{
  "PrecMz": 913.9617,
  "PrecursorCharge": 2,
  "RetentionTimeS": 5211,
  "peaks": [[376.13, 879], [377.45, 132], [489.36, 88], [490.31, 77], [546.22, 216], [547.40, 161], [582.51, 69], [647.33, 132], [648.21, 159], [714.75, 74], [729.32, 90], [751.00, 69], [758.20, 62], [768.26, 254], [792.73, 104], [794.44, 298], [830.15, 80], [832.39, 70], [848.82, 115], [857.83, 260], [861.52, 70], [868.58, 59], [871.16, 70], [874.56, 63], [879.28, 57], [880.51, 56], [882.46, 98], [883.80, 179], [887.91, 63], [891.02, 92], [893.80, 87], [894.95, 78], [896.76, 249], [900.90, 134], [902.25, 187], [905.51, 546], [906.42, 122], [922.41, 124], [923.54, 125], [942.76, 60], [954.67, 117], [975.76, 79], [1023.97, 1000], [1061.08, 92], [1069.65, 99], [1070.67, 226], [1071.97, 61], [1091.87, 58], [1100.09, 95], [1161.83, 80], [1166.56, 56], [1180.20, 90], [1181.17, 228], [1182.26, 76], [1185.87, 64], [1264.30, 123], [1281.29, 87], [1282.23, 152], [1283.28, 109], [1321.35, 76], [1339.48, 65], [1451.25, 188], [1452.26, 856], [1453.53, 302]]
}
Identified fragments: 376.13 y1, 489.36 y2, 546.22 y3, 647.33 y4, 794.44 y5, 922.41 y6, 857.83 y14^2, 758.20 b8, 1281.29 b12, 1264.30 b12-NH3, 1321.35 b13-NH3
Peptide call: [+42.0106]-AGAESDGQFQFTGIK[+229.1629] (almost certain)
Modified residues: acetylation on the N-terminus and a TMT 6/10/11-plex tag on K15; Molecular formula: C78[13C]4H124N19[15N]O27; Precursor error: +2.1 ppm; Matched intensity: 23%; Bonds covered: 8 of 14; From protein: ATP synthase F(0) complex subunit k, mitochondrial (Atp5mk, Q78IK2); Location: 2-16; Order taken from the database: G2-Q8

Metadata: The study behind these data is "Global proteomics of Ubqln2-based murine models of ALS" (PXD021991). Species listed for the study: Homo sapiens and Mus musculus. Recorded for this sample: material: hippocampus; tmt channels: Ubqln2 knockout and wild type littermates mixed; method: TMT10-plex SPS-MS3, Orbitrap Fusion; fraction: 1. The enzyme used for digestion was trypsin. Peptide fragmentation: CID. Fragment m/z values are accurate only to about 0.5.